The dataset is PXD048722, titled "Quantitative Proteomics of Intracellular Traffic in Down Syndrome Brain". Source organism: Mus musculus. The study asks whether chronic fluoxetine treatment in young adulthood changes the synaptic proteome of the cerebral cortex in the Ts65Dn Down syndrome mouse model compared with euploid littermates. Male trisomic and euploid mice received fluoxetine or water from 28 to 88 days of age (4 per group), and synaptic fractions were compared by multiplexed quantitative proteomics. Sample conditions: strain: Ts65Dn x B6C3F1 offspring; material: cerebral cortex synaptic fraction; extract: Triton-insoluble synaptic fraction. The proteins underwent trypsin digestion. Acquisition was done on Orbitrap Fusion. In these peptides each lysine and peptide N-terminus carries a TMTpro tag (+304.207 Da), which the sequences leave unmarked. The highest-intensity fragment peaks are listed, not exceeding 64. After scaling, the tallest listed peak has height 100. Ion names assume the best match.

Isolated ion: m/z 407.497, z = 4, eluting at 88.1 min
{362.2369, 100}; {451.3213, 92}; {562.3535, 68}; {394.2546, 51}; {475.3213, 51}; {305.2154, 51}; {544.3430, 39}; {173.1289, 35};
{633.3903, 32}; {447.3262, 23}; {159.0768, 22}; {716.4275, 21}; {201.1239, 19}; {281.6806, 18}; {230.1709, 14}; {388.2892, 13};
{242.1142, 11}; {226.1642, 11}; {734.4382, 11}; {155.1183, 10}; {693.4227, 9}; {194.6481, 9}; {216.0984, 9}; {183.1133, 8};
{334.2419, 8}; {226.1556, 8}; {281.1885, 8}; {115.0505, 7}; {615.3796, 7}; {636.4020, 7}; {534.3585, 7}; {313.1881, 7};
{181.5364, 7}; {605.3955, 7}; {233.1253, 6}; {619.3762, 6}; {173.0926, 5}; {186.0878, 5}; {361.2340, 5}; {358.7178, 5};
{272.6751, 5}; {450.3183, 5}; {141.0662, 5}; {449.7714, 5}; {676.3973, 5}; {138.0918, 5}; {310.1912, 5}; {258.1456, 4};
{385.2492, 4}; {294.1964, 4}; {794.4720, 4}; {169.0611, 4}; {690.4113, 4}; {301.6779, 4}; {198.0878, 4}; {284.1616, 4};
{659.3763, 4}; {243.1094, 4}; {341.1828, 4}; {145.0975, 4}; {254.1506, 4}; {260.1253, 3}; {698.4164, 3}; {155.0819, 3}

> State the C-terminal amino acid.
Residue: lysine (K).

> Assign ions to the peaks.
mz,ion
362.2369,b1
451.3213,y1
562.3535,b3
475.3213,b2
305.2154,tag ion
544.3430,b3-H2O
173.1289,internal-LS-CO
633.3903,b4
447.3262,a2
159.0768,internal-SA
716.4275,b5-H2O
201.1239,internal-LS
281.6806,y2-NH3++
242.1142,internal-SAT-H2O
226.1642,y1++
734.4382,b5
693.4227,y4
216.0984,internal-TGG
183.1133,internal-LS-H2O
334.2419,a1
115.0505,internal-GG
615.3796,b4-H2O
636.4020,y3
534.3585,a3
605.3955,a4
619.3762,y3-NH3
173.0926,internal-AT
186.0878,internal-GQ
141.0662,internal-SA-H2O
676.3973,y4-NH3
310.1912,y3-NH3++
258.1456,internal-VTG
794.4720,y5
198.0878,internal-TGG-H2O
243.1094,internal-GGQ
145.0975,internal-AT-CO
260.1253,internal-SAT
155.0819,internal-AT-H2O

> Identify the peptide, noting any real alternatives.
1. GLSATVTGGQK, probability 0.99

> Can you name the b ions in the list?
b1, b2, b3, b4 and b5.